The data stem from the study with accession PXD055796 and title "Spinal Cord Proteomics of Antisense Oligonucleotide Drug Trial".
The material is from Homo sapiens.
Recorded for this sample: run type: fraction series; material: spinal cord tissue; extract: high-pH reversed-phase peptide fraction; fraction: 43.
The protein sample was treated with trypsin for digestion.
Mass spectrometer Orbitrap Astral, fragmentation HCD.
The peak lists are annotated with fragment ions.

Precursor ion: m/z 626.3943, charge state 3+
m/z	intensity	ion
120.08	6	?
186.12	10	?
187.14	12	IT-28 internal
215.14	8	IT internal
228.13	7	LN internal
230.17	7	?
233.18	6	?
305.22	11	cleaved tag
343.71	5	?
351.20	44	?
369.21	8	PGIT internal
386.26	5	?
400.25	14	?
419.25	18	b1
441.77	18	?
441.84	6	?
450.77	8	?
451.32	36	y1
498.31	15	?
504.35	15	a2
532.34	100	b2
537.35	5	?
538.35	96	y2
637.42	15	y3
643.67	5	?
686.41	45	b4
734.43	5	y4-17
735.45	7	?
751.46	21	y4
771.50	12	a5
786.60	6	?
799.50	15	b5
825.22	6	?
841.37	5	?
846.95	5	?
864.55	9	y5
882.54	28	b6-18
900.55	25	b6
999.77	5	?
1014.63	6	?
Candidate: (tmtpro)-NIPGITLLNVSK(tmtpro)
Confidence in the match: 0.99
Modified residues: a TMTpro tag on the N-terminus and a TMTpro tag on K12 | Calculated monoisotopic mass: 1876.1643 Da | Share of listed intensity explained: 71% | Bonds covered: 10 of 11 | Organism: Homo sapiens | Measured neutral mass: 1876.161 Da